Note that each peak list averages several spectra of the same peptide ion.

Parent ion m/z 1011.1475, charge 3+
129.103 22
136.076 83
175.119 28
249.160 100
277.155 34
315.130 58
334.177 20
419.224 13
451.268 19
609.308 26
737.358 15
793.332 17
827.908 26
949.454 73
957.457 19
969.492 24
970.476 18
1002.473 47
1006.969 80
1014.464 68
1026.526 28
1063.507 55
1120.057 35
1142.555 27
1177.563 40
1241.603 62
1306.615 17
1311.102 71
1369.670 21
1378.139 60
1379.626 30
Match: LYGSEGADLLDGGEGNDLLKGGYGNDIYR [99%]
Mods: none
Elemental formula: C131H199N35O48
Theoretical neutral mass: 3030.4207 Da
Intensity explained: 70%
Assignments: y1 175.12, y3 451.27, y6 737.36, y8 957.46, y9 1014.46, y10 1142.56, y15^2 827.91, y18^2 949.45, y19^2 1006.97, y20^2 1063.51, y21^2 1120.06, y22^2 1177.56, y24^2 1241.60, y27^2 1378.14, b2 277.16, b3 334.18, b8 793.33, a2 249.16, Imm-Y 136.08

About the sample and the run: The sample analysed here came from Escherichia coli. How were the ions fragmented? By HCD.